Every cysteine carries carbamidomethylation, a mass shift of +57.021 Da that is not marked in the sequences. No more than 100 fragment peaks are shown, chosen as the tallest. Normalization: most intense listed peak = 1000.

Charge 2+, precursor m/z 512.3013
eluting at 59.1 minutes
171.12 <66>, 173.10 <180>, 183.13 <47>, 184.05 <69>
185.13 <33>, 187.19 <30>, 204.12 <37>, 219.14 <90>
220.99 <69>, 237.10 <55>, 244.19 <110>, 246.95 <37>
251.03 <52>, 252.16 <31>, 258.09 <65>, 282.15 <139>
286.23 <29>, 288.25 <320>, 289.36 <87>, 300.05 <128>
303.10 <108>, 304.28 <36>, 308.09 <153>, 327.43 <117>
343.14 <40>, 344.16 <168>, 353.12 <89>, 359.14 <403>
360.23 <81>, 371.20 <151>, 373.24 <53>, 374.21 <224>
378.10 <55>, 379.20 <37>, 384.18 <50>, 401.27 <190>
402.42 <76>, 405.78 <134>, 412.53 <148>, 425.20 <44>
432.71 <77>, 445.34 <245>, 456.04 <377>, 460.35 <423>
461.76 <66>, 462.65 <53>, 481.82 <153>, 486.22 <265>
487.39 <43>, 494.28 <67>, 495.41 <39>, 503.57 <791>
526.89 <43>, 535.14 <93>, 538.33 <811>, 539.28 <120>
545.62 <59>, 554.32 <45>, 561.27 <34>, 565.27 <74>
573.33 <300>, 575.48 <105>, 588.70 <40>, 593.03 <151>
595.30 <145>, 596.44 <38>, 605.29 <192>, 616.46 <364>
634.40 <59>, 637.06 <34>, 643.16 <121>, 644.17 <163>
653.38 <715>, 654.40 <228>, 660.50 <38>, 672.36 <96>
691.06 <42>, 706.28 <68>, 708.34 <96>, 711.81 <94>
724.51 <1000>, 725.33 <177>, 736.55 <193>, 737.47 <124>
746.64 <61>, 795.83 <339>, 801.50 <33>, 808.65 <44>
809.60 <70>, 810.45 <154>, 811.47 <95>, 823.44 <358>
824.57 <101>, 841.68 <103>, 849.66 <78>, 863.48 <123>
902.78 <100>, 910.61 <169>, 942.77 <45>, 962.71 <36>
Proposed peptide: LSVADHLLR, probability 0.99
PTMs: none
Formula: C45H78N14O13
Backbone bonds with an ion: 7 of 8
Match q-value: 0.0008
Precursor neutral mass: 1022.588 Da
Stretches of unproven order: L8-R9
Peak identities: y6 724.51 | y4 538.33 | precursor-H2O++ 503.57 | y5 653.38 | y8++ 456.04 | y7 823.44 | y2 288.25 | b5 486.22 | y5 13C 654.40 | b7 736.55 | b6-H2O 605.29 | y3 401.27 | a2 173.10 | y6 13C 725.33 | y8 910.61 | b4 371.20 | y7++ 412.53 | a6 595.30 | b3-H2O 282.15 | y4 13C 539.28 | y5++ 327.43 | y7 13C 824.57 | b2-H2O 183.13 | b5 13C 487.39

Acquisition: Material from Cutibacterium granulosum DSM 20700 was analysed. Proteins were subjected to digestion with trypsin. Instrument: Orbitrap Fusion Lumos (fragmentation by CID). Expect fragment mass errors of up to 0.5 m/z.